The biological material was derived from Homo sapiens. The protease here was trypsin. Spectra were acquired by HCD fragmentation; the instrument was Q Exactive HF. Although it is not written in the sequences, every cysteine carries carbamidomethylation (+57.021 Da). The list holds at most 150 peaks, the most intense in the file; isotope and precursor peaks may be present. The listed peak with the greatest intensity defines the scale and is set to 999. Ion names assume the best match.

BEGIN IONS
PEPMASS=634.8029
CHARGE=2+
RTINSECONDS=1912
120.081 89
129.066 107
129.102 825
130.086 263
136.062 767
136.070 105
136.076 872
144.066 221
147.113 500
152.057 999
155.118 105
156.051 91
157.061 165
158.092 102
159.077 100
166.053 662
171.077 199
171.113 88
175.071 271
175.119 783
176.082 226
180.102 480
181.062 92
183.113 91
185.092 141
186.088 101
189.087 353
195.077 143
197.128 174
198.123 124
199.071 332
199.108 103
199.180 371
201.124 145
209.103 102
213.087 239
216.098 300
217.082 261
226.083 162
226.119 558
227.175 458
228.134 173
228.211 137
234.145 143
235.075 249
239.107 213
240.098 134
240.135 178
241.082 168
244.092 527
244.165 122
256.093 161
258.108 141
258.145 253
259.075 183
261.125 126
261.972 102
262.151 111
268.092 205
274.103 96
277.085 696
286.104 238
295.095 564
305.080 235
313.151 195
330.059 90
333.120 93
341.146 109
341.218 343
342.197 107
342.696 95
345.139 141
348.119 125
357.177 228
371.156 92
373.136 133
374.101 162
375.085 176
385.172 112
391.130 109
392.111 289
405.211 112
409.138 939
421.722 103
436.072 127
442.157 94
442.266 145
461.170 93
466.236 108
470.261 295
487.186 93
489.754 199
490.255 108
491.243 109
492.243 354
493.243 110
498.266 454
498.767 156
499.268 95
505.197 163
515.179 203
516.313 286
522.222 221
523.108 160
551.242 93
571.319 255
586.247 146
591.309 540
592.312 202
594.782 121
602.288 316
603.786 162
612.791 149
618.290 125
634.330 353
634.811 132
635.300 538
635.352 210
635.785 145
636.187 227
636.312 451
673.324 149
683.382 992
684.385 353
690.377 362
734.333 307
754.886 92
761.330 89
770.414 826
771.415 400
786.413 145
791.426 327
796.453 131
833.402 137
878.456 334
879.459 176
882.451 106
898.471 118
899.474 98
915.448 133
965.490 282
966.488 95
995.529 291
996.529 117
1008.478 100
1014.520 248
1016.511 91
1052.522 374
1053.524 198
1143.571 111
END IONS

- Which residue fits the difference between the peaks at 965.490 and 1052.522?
  The gap is 87.032, which matches serine (S), residue mass 87.032.

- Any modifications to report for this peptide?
  Yes: deamidation on Q11.

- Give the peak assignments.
  m/z 175.119: y1 +R
m/z 405.211: y3 +TQ(deam)
m/z 492.243: y4 +S
m/z 591.309: y5 +V
m/z 690.377: y6 +V
m/z 791.426: y7 +T
m/z 878.456: y8 +S
m/z 965.490: y9 +S
m/z 1052.522: y10 +S
m/z 217.082: b2 +DT
m/z 158.092: y1-NH3
m/z 199.071: b2-H2O
m/z 286.104: b3-H2O
m/z 373.136: b4-H2O
m/z 189.087: a2
m/z 493.243: y4 iso1
m/z 592.312: y5 iso1
m/z 879.459: y8 iso1
m/z 966.488: y9 iso1
m/z 1053.524: y10 iso1

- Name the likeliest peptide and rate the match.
  DTSSSTVVSTQ(deam)R, probability 0.98